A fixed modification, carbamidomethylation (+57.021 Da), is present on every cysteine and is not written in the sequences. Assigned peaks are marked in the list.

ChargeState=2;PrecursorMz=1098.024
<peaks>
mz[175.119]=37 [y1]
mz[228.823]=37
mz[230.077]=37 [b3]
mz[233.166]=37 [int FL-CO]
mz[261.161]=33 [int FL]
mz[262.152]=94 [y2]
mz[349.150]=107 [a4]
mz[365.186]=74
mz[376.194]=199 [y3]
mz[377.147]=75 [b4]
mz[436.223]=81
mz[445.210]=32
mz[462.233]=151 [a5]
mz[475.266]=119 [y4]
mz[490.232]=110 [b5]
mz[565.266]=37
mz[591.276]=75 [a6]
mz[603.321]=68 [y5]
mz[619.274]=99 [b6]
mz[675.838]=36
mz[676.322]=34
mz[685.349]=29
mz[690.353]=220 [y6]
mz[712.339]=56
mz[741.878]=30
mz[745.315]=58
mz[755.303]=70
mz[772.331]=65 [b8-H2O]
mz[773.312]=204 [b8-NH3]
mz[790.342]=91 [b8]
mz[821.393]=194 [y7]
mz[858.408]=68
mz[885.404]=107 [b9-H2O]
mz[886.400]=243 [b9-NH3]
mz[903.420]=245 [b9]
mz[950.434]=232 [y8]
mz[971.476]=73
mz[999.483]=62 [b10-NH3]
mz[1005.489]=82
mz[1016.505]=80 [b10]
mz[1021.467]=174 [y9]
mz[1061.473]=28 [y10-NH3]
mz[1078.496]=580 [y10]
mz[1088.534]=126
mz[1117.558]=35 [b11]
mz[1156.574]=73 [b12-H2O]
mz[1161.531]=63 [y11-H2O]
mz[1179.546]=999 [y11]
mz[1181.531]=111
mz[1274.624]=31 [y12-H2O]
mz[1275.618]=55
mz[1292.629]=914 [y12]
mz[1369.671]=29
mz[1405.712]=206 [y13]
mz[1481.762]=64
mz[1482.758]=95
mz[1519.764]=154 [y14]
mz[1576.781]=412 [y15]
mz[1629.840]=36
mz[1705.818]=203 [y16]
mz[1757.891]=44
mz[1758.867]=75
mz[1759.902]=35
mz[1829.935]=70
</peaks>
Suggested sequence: GGDFLEGNIITGAQ[Deamidated]MSQVNSR (prob. 99%)
Chemical formula: C91H147N27O34S; Monoisotopic mass: 2194.0324 Da; Share of listed intensity explained: 82%

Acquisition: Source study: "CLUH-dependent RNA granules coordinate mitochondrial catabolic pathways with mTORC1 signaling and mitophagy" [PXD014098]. Organism(s): Mus musculus. Sample conditions: material: primary hepatocytes; genotype: liver-specific Cluh knockout. Digestion was done with trypsin. Instrument: Q Exactive (fragmentation by HCD).